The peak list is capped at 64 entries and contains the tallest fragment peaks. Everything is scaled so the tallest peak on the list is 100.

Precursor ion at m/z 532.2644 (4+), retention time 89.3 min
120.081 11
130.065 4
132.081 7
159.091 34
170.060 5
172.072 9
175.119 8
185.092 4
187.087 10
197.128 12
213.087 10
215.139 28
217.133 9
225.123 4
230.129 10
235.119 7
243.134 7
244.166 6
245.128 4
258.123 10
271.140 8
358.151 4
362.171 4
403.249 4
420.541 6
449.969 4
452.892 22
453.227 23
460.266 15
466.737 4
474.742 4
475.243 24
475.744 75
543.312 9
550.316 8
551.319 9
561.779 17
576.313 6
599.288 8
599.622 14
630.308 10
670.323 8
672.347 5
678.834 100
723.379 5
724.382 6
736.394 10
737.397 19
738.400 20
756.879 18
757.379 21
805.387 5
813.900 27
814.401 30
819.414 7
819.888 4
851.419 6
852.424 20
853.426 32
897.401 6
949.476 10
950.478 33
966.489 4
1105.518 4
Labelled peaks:
678.834,y_10^2
159.091,imm(W)
814.401,y_13^2 isotope
215.139,a_2
813.900,y_13^2
453.227,y_10^3 isotope
452.892,y_10^3
757.379,y_12^2 isotope
756.879,y_12^2
561.779,y_8^2
460.266,y_3
630.308,y_9^2
175.119,y_1
670.323,y_10-NH3^2
271.140,int. NGV
243.134,b_2
420.541,y_9^3
672.347,y_5
805.387,y_13-NH3^2
358.151,int. WNG
225.123,b_2-H2O
1105.518,y_8-NH3
Proposed sequence: ELAWNGVPHYMRPDVWR
ID confidence: confident, 99%
PTMs: none
Measured neutral mass: 2125.028 Da
Order not fixed by the main ion series: E1-L2, A3-W4, G6-V7, Y10-R12, P13-D14, V15-W16

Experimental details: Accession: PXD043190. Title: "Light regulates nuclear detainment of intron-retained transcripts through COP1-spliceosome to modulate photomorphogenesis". Species: Arabidopsis thaliana. The sample: genotype: DCS3 overexpression (HA tag); treatment: immunoprecipitation bait DCS3 (HA tag). Proteins were proteolysed with trypsin. Fragment spectra were generated by HCD and measured on Orbitrap Fusion.